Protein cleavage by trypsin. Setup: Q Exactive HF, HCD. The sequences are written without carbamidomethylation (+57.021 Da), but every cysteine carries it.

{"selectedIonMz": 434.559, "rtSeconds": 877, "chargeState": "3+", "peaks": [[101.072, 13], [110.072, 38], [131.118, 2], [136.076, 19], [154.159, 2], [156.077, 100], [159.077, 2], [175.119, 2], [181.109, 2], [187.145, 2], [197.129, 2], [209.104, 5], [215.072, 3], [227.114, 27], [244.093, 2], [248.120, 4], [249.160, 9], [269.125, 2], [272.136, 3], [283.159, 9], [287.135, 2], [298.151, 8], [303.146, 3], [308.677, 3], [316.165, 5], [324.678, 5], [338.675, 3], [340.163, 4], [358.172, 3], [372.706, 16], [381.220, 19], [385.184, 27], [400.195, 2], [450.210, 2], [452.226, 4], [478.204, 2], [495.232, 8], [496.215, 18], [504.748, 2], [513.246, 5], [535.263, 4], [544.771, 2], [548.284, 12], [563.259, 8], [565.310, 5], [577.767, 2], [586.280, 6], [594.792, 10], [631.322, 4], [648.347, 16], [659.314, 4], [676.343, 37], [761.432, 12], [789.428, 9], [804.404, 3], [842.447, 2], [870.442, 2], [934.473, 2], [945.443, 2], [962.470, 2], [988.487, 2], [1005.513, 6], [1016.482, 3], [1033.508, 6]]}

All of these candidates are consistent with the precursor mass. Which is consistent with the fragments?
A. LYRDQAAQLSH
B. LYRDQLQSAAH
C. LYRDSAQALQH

Answer: B, LYRDQLQSAAH. Count of matched b and y ions: 5 for A, 10 for B and 3 for C.

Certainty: secure
Ions assigned:
m/z 156.077: y1
m/z 227.114: y2
m/z 298.151: y3
m/z 385.184: y4
m/z 513.246: y5
m/z 594.792: y10^2
m/z 548.284: b4
m/z 676.343: b5
m/z 338.675: b5^2
m/z 789.428: b6
m/z 209.104: y2-H2O
m/z 495.232: y5-H2O
m/z 496.215: y5-NH3
m/z 248.120: y5-H2O^2
m/z 504.748: y9-NH3^2
m/z 586.280: y10-NH3^2
m/z 659.314: b5-NH3
m/z 249.160: a2
m/z 648.347: a5
m/z 761.432: a6
m/z 159.077: int SA
m/z 244.093: int DQ
m/z 269.125: int QSA-H2O
m/z 272.136: int RD
m/z 287.135: int QSA
m/z 358.172: int QSAA
m/z 400.195: int RDQ
m/z 563.259: int YRDQ
m/z 101.072: imm. Q
m/z 110.072: imm. H
m/z 136.076: imm. Y